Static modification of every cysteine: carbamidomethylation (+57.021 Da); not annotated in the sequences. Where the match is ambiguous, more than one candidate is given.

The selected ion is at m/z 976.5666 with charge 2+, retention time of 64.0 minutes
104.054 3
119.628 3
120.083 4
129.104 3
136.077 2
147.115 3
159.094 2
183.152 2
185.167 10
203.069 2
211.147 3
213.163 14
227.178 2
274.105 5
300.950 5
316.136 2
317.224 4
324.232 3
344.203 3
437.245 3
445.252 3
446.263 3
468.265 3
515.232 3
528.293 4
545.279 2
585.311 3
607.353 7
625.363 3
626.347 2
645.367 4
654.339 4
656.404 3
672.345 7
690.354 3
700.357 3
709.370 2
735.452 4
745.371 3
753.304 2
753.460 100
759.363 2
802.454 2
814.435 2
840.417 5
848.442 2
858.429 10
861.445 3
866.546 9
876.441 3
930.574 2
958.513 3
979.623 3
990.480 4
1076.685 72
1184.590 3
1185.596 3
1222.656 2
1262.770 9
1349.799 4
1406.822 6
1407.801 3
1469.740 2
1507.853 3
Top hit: LVMTTGSWPIIPPIEGIK - 0.99
Mods: none | Calculated mass: 1951.0853 Da | Precursor error: +17.1 ppm | Explained intensity: 78% | Bond coverage: 14 of 17 | Precursor neutral mass: 1951.119 Da | Order not shown by the fragments: L1-V2, P13-I14, G16-I17
Peak assignments:
imm M 104.054
y(1)-18 129.104
y(1) 147.115
imm W 159.094
PI-28 internal 183.152
a(2) 185.167
PI internal 211.147
b(2) 213.163
II internal 227.178
y(3) 317.224
PII internal 324.232
b(3) 344.203
PPIE internal 437.245
b(4) 445.252
y(4) 446.263
b(5)-18 528.293
b(6)-18 585.311
PPIEGI internal 607.353
y(6) 656.404
b(7)-18 672.345
b(7) 690.354
y(7)-18 735.452
y(7) 753.460
a(8) 848.442
b(8)-18 858.429
y(8) 866.546
b(8) 876.441
y(9) 979.623
y(10) 1076.685
y(11) 1262.770
y(12) 1349.799
y(13) 1406.822
y(14) 1507.853

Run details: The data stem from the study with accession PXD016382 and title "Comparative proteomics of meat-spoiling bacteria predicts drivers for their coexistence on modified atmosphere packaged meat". Proteins were digested with trypsin. Instrument: Q Exactive HF-X, HCD.